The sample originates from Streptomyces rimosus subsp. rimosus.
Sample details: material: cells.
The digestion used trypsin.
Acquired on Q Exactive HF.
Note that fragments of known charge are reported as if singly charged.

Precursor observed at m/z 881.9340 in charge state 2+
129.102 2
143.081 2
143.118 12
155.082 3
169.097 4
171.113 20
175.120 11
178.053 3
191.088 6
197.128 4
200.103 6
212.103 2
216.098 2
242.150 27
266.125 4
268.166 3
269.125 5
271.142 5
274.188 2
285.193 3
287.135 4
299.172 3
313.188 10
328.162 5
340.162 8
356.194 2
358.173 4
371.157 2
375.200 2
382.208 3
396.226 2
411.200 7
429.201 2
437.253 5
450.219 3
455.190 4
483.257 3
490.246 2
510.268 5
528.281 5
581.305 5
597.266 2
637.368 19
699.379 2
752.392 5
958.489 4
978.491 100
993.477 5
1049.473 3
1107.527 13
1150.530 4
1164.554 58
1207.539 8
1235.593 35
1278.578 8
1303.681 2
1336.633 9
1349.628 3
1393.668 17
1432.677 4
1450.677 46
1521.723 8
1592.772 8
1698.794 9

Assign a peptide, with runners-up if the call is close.
AVAAGGTAGEPEDTVYVR - 99%

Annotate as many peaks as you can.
{"143.08": "internal AA", "143.12": "a2", "171.11": "b2", "175.12": "y1", "200.10": "internal AAG", "216.10": "internal GGT", "242.15": "b3", "274.19": "y2", "285.19": "a4", "287.14": "internal AGGT", "299.17": "internal VAAG", "313.19": "b4", "437.25": "y3", "510.27": "b7-H2O", "528.28": "b7", "581.31": "b8-H2O", "637.37": "y5", "752.39": "y6", "978.49": "y8", "1107.53": "y9", "1164.55": "y10", "1235.59": "y11", "1336.63": "y12", "1393.67": "y13", "1432.68": "y14-H2O", "1450.68": "y14", "1521.72": "y15", "1592.77": "y16"}